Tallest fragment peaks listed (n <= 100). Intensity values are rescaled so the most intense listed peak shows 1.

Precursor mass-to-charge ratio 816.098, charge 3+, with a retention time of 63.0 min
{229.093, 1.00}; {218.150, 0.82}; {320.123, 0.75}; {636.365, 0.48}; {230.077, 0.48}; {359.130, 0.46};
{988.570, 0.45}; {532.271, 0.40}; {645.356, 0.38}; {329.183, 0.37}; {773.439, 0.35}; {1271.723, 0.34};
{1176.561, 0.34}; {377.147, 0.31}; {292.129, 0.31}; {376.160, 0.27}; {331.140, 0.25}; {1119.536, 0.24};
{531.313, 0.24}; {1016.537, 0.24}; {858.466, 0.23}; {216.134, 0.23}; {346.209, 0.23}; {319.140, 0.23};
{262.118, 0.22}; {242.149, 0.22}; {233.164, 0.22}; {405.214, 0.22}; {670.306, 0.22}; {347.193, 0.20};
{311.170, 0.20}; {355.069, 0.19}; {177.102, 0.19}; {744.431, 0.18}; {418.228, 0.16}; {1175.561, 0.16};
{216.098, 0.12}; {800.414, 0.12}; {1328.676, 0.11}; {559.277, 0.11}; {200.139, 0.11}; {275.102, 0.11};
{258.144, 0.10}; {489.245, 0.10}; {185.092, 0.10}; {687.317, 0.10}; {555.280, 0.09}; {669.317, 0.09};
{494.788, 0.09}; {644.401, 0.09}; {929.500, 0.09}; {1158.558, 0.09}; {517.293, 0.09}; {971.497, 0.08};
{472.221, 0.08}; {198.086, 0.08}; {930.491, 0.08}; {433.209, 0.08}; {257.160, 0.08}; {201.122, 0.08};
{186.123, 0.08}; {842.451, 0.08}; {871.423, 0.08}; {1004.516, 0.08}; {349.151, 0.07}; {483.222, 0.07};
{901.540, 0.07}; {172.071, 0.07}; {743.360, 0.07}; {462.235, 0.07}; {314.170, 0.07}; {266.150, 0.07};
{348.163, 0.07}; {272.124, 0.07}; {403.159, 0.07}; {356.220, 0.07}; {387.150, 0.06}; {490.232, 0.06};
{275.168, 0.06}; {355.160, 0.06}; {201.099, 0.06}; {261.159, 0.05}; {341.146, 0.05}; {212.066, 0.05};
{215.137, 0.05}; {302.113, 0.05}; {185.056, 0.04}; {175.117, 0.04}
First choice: [Carbamidomethyl]-NGFIQSLKDDPSVSKEILAEAK
Chance of being right: 70%
Next best: something unlisted (30%)
Neutral mass: 2445.272 Da
Labelled peaks: 172.071 = b1, 200.139 = y2-H2O, 201.099 = a2, 201.122 = y2-NH3, 212.066 = b2-NH3, 218.150 = y2, 229.093 = b2, 257.160 = y5-H2O(2+), 272.124 = internal-AEA, 314.170 = internal-LAE, 329.183 = y3-H2O, 347.193 = y3, 348.163 = a3, 356.220 = internal-EIL, 359.130 = b3-NH3, 376.160 = b3, 418.228 = y4, 472.221 = b4-NH3, 489.245 = b4, 494.788 = y9(2+), 531.313 = y5, 636.365 = y12(2+), 644.401 = y6, 687.317 = b6-NH3, 773.439 = y7, 901.540 = y8, 988.570 = y9, 1158.558 = b10-NH3, 1175.561 = b10, 1271.723 = y12

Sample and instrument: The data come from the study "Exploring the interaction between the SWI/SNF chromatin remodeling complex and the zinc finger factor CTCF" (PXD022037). Material from Homo sapiens was analysed. The sample: strain: WiT49; material: cell lysate immunoprecipitate; genotype: CTCF overexpression; treatment: anti-CTCF immunoprecipitation; lysate pretreatment: Benzonase. The peptides come from proteins digested with trypsin. The instrument was Q Exactive HF, and the fragmentation method was HCD.